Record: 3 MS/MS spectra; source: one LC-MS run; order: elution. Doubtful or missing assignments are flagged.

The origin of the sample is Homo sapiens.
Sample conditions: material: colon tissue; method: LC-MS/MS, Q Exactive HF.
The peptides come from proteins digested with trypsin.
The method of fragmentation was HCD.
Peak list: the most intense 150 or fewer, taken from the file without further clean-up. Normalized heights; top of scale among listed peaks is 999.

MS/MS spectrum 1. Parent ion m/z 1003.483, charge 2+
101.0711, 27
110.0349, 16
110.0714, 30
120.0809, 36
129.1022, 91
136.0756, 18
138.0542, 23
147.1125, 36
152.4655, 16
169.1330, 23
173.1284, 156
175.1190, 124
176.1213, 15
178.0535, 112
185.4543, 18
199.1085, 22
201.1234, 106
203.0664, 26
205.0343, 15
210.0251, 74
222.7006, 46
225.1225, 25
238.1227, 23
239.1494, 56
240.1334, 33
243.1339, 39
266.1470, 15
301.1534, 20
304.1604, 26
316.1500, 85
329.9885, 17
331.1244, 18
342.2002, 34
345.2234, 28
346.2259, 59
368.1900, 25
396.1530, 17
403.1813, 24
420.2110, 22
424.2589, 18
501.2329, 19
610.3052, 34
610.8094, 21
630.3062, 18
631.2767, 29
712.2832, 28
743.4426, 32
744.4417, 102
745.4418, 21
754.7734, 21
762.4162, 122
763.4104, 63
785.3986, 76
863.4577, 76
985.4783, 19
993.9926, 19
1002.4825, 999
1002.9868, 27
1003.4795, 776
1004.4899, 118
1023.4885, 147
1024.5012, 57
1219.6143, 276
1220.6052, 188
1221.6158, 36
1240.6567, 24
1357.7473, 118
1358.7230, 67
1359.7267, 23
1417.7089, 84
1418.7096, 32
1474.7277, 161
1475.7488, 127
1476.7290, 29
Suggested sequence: TVDSQ[Deamidated]GPTPVC[Carbamidomethyl]TPTFLER
Confidence: 0.75
Also possible: TVDSQGPTPVC[Carbamidomethyl]TPTFLER isolated at M+1 (confidence 0.25)
A deamidated peptide is hard to tell from a heavier isotope of the unmodified one.
Measured neutral mass: 2004.951 Da
Peak annotations (best match):
mz,ion
120.0809,immonium F
173.1284,a2
175.1190,y1
176.1213,y1 isotope
199.1085,internal PT
201.1234,b2
203.0664,internal DS
225.1225,internal LE-H2O
243.1339,internal LE
304.1604,y2
316.1500,b3
403.1813,b4
610.3052,y10 2+
610.8094,y10 2+ isotope
762.4162,y6
863.4577,y7
1003.4795,parent 2+
1023.4885,y8
1219.6143,y10
1417.7089,y12
1418.7096,y12 isotope
1474.7277,y13

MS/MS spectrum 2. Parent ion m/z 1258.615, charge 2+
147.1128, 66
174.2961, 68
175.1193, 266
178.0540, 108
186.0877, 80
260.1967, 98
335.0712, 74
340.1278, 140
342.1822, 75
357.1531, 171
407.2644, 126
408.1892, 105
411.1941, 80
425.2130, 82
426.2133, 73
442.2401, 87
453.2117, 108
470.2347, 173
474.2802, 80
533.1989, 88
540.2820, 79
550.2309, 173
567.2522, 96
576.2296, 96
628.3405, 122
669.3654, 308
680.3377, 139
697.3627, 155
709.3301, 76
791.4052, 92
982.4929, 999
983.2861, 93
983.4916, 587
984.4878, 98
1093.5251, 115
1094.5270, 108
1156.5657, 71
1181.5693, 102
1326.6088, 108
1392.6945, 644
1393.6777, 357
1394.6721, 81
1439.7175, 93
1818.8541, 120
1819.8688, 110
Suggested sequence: ANGNINLGPSANPNAQPTDFDFLK isolated at M+1
Confidence: 0.90
Calculated monoisotopic mass: 2514.2139 Da | Measured neutral mass: 2515.215 Da (M+1 peak)
Peak annotations:
mz,ion
147.1128,y1
186.0877,b2
260.1967,y2
340.1278,b4-NH3
357.1531,b4
407.2644,y3
442.2401,a5
453.2117,b5-NH3
470.2347,b5
567.2522,b6-NH3
576.2296,internal PTDFD
669.3654,y5
680.3377,b7-NH3
697.3627,b7
982.4929,y8
983.4916,y8 isotope
984.4878,y8 2nd isotope
1093.5251,y9-NH3
1094.5270,y9-NH3 isotope
1156.5657,y22-H2O 2+
1181.5693,y10
1392.6945,y12
1818.8541,y17
1819.8688,y17 isotope

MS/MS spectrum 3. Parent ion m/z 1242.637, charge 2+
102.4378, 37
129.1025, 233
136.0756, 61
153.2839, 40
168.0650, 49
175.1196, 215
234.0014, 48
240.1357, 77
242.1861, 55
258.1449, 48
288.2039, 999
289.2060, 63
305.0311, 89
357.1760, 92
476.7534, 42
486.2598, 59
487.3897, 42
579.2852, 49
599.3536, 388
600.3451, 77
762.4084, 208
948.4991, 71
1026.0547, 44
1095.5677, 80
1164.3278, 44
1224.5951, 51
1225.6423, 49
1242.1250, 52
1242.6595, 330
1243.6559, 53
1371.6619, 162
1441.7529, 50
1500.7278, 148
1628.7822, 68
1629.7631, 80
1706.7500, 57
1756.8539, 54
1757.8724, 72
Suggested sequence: EKLDQLKQEFEFWYPVDLR isolated at M+1
Confidence: 0.90
Calculated monoisotopic mass: 2482.2533 Da | Measured neutral mass: 2483.259 Da (M+1 peak)
Peak annotations:
mz,ion
136.0756,immonium Y
175.1196,y1
240.1357,b2-H2O
242.1861,internal KL
258.1449,b2
288.2039,y2
289.2060,y2 isotope
357.1760,internal LDQ
486.2598,b4
599.3536,y5
762.4084,y6
948.4991,y7
1095.5677,y8
1224.5951,y9
1371.6619,y10
1500.7278,y11
1628.7822,y12
1756.8539,y13